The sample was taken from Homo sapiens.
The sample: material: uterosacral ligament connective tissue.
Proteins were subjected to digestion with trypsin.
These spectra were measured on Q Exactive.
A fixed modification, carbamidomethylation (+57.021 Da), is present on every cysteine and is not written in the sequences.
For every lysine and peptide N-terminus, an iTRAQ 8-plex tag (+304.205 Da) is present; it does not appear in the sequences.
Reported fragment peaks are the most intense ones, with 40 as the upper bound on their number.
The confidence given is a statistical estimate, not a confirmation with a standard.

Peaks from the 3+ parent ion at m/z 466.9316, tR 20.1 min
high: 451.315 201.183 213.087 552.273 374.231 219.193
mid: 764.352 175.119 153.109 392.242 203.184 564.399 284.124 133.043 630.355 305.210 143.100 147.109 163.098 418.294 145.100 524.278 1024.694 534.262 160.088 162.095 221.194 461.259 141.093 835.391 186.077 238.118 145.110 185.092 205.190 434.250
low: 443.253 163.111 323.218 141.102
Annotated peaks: 451.315 = y1; 564.399 = y2; 392.242 = b1; 552.273 = b2; 764.352 = b4; 835.391 = b5; 534.262 = b2-H2O; 524.278 = a2; 461.259 = p-NH3+++; 284.124 = int. PDA; 133.043 = immonium C(cam); 305.210 = whole tag
Best candidate: SCPDAIK
Confidence: 0.99
Elemental formula: C46[13C]14H103N15[15N]2O18S
Calculated monoisotopic mass: 1397.7798 Da
Share of listed intensity explained: 38%
Bond coverage: 5 of 6
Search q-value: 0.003
Protein match: CD9 antigen (CD9, P21926)
Protein positions: 180-186
Organism: Homo sapiens
Residues the ladder does not order: P3-D4